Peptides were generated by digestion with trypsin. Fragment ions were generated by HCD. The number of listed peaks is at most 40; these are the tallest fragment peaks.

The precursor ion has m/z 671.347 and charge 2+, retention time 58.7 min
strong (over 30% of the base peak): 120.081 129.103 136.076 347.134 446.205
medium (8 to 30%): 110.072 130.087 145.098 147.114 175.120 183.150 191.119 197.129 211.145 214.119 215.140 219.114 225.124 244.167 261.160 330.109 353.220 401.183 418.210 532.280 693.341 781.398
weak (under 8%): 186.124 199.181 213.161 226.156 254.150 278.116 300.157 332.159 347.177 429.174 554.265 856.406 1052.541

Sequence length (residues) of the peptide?
Number of residues: 12.

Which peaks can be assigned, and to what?
147.114 → y1
554.265 → y4
781.398 → y6
1052.541 → y9
219.114 → b2
347.177 → b4
129.103 → y1-H2O
130.087 → y1-NH3
191.119 → a2
120.081 → imm. F

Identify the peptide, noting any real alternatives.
{"AFAGTLVQFMEK": "99%"}

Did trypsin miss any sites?
It has none.